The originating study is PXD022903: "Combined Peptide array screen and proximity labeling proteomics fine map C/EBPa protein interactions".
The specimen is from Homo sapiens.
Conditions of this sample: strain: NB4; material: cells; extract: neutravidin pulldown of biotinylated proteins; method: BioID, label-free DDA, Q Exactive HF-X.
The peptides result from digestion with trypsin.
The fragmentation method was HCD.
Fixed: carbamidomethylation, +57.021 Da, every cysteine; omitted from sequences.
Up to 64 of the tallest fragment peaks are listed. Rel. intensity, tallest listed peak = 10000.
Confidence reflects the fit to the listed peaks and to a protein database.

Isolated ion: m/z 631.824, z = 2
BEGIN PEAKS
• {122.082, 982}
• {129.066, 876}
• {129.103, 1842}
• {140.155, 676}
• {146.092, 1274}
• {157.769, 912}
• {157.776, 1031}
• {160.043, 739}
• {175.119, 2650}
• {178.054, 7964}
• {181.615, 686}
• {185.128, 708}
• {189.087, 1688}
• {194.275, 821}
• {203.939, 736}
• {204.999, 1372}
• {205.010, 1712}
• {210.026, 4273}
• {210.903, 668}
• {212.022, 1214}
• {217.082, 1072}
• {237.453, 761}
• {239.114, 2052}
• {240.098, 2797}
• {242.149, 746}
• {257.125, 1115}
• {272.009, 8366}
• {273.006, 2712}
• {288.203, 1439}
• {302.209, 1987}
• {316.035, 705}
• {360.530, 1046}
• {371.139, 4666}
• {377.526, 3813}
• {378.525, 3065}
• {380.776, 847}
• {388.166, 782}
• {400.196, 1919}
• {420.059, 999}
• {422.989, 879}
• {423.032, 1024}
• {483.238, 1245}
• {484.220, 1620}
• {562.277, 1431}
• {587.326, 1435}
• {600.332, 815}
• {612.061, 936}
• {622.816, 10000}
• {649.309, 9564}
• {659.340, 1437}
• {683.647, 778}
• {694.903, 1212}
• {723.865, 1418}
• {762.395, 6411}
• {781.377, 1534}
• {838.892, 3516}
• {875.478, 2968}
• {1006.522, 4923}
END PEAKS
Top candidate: QQMLISCVQR [0.99]
Modifications: only the fixed ones; Calculated mass: 1261.6271 Da; Intensity explained: 41%; Protein: Transcriptional regulator ATRX (ATRX, P46100); Location: 2398-2407; Precursor neutral mass: 1261.633 Da; Residues the ladder does not order: C7-Q9
Fragment assignments:
- 175.119: y1
- 239.114: b2-H2O
- 240.098: b2-NH3
- 257.125: b2
- 371.139: b3-NH3
- 388.166: b3
- 483.238: b4-H2O
- 484.220: b4-NH3
- 562.277: y4
- 622.816: p-H2O++
- 649.309: y5
- 762.395: y6
- 875.478: y7
- 1006.522: y8